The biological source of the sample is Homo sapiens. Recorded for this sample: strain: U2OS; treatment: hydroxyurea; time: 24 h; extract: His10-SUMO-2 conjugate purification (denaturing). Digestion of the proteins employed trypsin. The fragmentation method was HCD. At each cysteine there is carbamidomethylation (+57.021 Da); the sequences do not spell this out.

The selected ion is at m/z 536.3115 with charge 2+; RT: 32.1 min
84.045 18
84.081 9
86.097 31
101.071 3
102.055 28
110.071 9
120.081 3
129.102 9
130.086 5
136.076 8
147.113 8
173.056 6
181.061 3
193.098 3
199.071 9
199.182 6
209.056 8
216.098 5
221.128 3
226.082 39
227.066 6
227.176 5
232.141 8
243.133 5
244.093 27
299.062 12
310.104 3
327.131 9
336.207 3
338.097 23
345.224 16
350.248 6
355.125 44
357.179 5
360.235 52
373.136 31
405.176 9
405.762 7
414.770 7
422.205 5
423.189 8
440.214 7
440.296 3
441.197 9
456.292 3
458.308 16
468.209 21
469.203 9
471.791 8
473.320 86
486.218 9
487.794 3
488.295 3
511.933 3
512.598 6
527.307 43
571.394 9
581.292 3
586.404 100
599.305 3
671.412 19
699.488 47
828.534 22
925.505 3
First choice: ENELLLGRK (99%)
Formula: C46H82N14O15 | Mass error: +0.0 ppm | Matched intensity: 75% | Measured neutral mass: 1070.608 Da | Stretches of unproven order: G7-R8
Peak assignments: 147.113 = y1, 360.235 = y3, 473.320 = y4, 586.404 = y5, 699.488 = y6, 350.248 = y6 2+, 828.534 = y7, 414.770 = y7 2+, 471.791 = y8 2+, 244.093 = b2, 373.136 = b3, 486.218 = b4, 599.305 = b5, 925.505 = b8, 129.102 = y1-H2O, 130.086 = y1-NH3, 456.292 = y4-NH3, 405.762 = y7-H2O 2+, 226.082 = b2-H2O, 227.066 = b2-NH3, 355.125 = b3-H2O, 468.209 = b4-H2O, 581.292 = b5-H2O, 102.055 = a1, 216.098 = a2, 527.307 = precursor-H2O 2+, 199.182 = int LL-CO, 227.176 = int LL, 243.133 = int EL, 357.179 = int NEL, 440.296 = int LLGR, 84.045 = immonium E-H2O, 84.081 = immonium K-NH3, 86.097 = immonium L/I